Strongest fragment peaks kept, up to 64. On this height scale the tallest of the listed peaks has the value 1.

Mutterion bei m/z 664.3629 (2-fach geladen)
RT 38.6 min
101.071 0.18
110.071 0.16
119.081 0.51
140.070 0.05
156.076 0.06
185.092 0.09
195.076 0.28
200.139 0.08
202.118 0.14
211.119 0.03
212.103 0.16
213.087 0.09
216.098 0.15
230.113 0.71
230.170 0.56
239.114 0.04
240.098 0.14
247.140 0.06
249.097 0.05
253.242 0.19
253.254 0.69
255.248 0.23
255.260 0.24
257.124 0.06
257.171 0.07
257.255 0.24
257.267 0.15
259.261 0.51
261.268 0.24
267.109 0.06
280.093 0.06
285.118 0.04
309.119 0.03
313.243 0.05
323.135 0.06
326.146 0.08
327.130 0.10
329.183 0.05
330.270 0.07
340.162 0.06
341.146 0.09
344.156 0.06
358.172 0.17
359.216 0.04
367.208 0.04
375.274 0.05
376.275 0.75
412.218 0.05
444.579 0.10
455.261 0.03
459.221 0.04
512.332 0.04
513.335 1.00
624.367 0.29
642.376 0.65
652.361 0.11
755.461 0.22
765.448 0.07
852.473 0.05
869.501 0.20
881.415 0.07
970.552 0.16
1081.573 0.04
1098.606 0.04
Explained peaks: 376.275 (y1 +K[+229.1629]), 513.335 (y2 +H), 642.376 (y3 +E), 755.461 (y4 +I), 869.501 (y5 +N), 970.552 (y6 +T), 1098.606 (y7 +Q), 230.113 (b2 +TQ), 358.172 (b3 +Q), 459.221 (b4 +T), 624.367 (y3-H2O), 852.473 (y5-NH3), 212.103 (b2-H2O), 213.087 (b2-NH3), 340.162 (b3-H2O), 341.146 (b3-NH3), 202.118 (a2), 216.098 (int. TN), 239.114 (int. EH-CO), 249.097 (int. EH-H2O), 257.124 (int. QQ), 267.109 (int. EH), 326.146 (int. QTN-H2O), 329.183 (int. TNI), 344.156 (int. QTN), 101.071 (immonium Q), 110.071 (immonium H), 230.170 (cleaved tag)
Proposed peptide: TQQTNIEHK[+229.1629] (prob. 99%)
PTMs: a TMT 6/10/11-plex tag on K9 | Molecular formula: C53[13C]4H95N16[15N]O19 | Theoretical neutral mass: 1326.7095 Da | Mass error: +1.3 ppm | Explained intensity: 56% | Observed mass: 1326.711 Da

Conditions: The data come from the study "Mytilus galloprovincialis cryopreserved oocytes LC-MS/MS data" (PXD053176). In terms of species, the sample is from Mytilus galloprovincialis. Recorded for this sample: material: oocytes; multiplexed conditions: seawater control, DMSO 1.5 M, ethylene glycol 1.5 M, each cryoprotectant with flash freezing or monitored slow freezing; fraction: 1. Digestion: trypsin. Instrument | LTQ Orbitrap Elite.